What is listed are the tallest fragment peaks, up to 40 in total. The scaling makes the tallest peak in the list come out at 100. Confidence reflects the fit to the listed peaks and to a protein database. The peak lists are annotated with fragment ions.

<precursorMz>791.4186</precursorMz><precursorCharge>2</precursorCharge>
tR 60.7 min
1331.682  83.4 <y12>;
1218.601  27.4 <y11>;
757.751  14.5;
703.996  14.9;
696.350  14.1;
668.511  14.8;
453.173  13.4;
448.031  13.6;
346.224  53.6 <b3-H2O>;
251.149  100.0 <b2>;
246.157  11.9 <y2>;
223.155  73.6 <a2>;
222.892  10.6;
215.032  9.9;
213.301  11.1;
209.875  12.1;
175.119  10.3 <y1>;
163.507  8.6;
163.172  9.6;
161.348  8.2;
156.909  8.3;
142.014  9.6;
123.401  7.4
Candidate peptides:
- HLLSLNDLTAEEAR (high)
Chemical formula: C67H112N20O24; Precursor error: +4.3 ppm; Intensity explained: 67%; Bond coverage: 4 of 13; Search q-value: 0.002; Neutral mass: 1580.823 Da; Order taken from the database: H1-L2, S4-E12

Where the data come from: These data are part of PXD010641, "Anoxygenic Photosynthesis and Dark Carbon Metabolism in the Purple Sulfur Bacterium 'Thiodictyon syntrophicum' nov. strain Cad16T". This one is from Candidatus Thiodictyon syntrophicum str. Cad16. Conditions of this sample: strain: Cad16T; genome: GCA_002813775.1; material: cells from in situ dialysis bag culture; medium: autotrophic Pfennig's medium II; setting: Lake Cadagno chemocline, in situ. The digestion used trypsin. Instrument: Q Exactive, HCD.